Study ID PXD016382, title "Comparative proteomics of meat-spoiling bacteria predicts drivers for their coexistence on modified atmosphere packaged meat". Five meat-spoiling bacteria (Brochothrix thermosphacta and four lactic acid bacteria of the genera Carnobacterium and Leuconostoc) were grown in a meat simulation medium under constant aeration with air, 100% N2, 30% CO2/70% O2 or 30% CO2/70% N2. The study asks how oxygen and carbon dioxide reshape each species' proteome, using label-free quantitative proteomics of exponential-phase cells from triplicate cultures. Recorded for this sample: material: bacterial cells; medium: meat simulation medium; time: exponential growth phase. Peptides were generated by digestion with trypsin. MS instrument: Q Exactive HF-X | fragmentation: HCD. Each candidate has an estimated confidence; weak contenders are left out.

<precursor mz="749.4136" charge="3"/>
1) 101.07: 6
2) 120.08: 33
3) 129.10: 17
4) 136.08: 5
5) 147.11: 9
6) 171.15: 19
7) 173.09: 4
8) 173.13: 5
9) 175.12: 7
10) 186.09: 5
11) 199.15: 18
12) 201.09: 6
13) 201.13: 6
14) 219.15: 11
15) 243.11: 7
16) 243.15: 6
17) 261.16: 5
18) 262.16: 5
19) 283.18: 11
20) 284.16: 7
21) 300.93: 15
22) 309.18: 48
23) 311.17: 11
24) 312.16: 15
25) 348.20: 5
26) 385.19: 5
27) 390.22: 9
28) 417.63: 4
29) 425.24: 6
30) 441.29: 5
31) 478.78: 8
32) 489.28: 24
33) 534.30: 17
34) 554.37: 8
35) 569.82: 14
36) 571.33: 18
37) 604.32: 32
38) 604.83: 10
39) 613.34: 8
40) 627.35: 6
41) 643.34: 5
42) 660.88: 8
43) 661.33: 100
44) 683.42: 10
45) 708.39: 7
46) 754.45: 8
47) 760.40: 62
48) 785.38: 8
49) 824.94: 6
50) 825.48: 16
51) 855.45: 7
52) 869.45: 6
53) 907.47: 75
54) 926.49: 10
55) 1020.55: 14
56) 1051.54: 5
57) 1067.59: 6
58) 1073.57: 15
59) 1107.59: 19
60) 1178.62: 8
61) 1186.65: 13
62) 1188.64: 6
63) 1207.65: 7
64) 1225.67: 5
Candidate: VVNKIEAAGGQASLFVGDVQSR at M+1, probability 90%
Formula: C97H161N29O32
Theoretical neutral mass: 2244.1862 Da
Observed mass: 2245.219 Da (M+1 peak)
Stretches of unproven order: N3-K4, G9-Q11, G17-D18
Fragment ions:
- 101.07: Q immonium
- 120.08: F immonium
- 171.15: a2
- 173.09: EA-CO internal
- 173.13: SL-CO internal
- 175.12: y1
- 186.09: GQ internal
- 199.15: b2
- 201.09: EA internal
- 201.13: SL internal
- 243.11: GGQ internal
- 243.15: NK internal
- 261.16: LF internal
- 262.16: y2
- 348.20: SLF internal
- 390.22: y3
- 441.29: b4
- 489.28: y4
- 534.30: b11++
- 554.37: b5
- 569.82: b12++
- 604.32: b13-H2O++
- 604.83: b13-NH3++
- 613.34: b13++
- 660.88: b14-H2O++
- 661.33: y6
- 683.42: b6
- 754.45: b7
- 760.40: y7
- 825.48: b8
- 907.47: y8
- 1020.55: y9
- 1067.59: b11
- 1073.57: y21++
- 1107.59: y10
- 1178.62: y11
- 1207.65: b13-H2O
- 1225.67: b13